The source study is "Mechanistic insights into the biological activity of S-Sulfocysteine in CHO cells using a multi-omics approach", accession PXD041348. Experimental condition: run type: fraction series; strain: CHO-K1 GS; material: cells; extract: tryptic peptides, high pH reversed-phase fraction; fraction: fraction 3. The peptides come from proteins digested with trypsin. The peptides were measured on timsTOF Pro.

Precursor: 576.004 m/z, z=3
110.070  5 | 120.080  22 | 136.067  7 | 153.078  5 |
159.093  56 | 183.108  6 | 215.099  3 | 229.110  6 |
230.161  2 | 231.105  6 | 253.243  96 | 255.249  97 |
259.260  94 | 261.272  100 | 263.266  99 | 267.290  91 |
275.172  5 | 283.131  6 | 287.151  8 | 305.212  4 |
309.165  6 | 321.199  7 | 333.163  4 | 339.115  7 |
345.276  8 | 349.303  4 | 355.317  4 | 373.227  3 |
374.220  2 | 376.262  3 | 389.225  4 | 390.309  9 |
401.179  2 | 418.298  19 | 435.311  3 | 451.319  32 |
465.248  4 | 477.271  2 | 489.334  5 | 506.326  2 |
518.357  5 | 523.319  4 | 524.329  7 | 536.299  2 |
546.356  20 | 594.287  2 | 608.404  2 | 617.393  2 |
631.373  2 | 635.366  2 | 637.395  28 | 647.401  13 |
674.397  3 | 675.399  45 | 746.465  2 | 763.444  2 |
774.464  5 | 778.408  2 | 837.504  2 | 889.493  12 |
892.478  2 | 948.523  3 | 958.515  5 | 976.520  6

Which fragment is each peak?
ion	m/z
y1 +K[+304.2071]	451.319
y2 +W	637.395
b1 +[+304.2071]-L	418.298
b2 +Q	546.356
b3 +E	675.399
b4 +V	774.464
b5 +D	889.493
b6 +S	976.520
b6-H2O	958.515
a2	518.357
a3	647.401
imm(W)	159.093
whole tag	305.212

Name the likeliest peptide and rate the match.
[+304.2071]-LQEVDSLWK[+304.2071]
Probability correct: 99%